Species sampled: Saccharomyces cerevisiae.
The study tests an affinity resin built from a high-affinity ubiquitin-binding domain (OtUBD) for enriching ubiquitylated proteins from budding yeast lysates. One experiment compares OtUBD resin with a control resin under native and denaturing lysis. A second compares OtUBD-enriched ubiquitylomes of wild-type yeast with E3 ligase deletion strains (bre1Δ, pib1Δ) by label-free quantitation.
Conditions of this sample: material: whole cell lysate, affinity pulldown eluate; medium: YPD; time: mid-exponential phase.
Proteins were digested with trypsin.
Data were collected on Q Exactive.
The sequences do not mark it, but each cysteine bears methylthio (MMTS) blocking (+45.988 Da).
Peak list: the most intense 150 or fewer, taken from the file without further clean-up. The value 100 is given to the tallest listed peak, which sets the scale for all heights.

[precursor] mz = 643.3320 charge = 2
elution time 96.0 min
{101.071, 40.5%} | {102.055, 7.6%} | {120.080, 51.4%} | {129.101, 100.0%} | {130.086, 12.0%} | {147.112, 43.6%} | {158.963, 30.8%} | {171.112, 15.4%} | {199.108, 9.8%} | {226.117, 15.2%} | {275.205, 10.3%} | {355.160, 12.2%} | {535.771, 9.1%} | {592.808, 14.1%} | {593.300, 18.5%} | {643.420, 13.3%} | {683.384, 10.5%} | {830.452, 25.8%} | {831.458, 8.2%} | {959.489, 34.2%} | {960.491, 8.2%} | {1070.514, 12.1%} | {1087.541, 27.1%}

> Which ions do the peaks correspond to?
147.112 y1 +K | 275.205 y2 +K | 683.384 y5 +FNF | 830.452 y6 +F | 959.489 y7 +E | 1087.541 y8 +Q | 592.808 y9^2 +P | 199.108 b2 +TP | 129.101 y1-H2O | 130.086 y1-NH3 | 1070.514 y8-NH3 | 535.771 y8-NH3^2 | 171.112 a2 | 226.117 internal PQ | 355.160 internal PQE | 101.071 imm Q | 102.055 imm E | 120.080 imm F | 831.458 y6 isotope | 960.491 y7 isotope

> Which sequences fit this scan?
TPQEFFNFKK
Posterior probability: 99%
Other possibilities: nothing close